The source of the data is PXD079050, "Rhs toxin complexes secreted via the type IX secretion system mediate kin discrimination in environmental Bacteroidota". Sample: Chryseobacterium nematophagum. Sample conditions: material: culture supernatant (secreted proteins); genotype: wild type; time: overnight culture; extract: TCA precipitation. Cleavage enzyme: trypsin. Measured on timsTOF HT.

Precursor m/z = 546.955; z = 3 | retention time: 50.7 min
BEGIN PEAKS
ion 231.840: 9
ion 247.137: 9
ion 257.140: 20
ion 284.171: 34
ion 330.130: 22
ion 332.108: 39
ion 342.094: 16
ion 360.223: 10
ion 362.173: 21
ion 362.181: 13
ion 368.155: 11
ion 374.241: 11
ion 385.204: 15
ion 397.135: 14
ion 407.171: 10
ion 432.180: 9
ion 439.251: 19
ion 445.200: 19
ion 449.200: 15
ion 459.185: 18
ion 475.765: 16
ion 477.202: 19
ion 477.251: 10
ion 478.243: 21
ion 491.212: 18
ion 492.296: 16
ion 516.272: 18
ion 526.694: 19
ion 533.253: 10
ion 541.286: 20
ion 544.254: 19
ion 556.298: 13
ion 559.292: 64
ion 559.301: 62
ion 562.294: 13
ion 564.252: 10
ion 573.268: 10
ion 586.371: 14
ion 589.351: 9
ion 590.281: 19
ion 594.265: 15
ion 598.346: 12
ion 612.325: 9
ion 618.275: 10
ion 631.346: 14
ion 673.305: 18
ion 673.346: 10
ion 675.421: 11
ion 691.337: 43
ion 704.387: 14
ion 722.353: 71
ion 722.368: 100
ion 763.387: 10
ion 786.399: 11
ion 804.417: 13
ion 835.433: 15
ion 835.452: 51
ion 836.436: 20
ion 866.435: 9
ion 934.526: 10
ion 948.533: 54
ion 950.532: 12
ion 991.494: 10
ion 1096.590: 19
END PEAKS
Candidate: LTN[+0.9840]DVFLLYGAFHK
Posterior probability: 0.90
Mods: deamidation on N3
Intensity explained: 43%
Bond coverage: 8 of 13
Taxon: Chryseobacterium nematophagum
Assigned peaks: y6 722.368, y5 559.301, y8 948.533, y7 835.452, b6 691.337, internal-TN[+0.9840]D 332.108, y2 284.171, internal-N[+0.9840]DV 330.130, internal-DVF 362.173, precursor-17^3 541.286, b4 445.200, internal-N[+0.9840]DVF 477.202, b5 544.254, a5 516.272, b7 804.417, b7-18 786.399, y13^2 763.387